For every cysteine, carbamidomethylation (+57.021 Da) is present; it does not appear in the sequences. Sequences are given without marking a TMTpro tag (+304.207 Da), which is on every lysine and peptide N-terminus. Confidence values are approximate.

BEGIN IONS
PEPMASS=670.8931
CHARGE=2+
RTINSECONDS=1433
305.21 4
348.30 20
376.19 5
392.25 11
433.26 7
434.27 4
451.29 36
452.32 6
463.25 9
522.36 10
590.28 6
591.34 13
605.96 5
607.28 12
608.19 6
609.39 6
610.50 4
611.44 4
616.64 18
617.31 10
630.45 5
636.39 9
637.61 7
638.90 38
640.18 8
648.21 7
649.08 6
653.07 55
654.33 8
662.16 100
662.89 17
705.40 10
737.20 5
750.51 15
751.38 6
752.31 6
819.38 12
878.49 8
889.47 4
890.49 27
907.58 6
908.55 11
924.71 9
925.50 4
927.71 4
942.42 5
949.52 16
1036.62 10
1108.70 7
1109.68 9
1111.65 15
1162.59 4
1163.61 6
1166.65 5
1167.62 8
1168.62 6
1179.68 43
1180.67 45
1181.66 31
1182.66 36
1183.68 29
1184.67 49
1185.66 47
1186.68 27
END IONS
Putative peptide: SAQNNAK - confident
Calculated monoisotopic mass: 1339.7705 Da
Precursor error: +0.8 ppm
Explained intensity: 30%
Bond coverage: 6 of 6
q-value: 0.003
Cleavage: one end was not made by the enzyme
Peak labels: parent-H2O 2+ 662.16, y1 451.29, b6 890.49, y6 949.52, y4 750.51, b3 591.34, b5 819.38, b1 392.25, y2 522.36, b4 705.40, y3 636.39, b2 463.25, y5 878.49, y1-H2O 433.26, y1 iso1 452.32, y4 iso1 751.38

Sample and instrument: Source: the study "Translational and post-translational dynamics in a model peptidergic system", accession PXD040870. Sample origin: Rattus norvegicus. Experimental condition: strain: Sprague Dawley; material: supraoptic nucleus (neuronal cell bodies); group: treatments mixed within TMT plex: control and 48 h water deprivation; fraction: 12. Digested with trypsin. The instrument was Orbitrap Fusion Lumos, and the fragmentation method was CID. Fragment masses are of low resolution, good to about 0.5 m/z.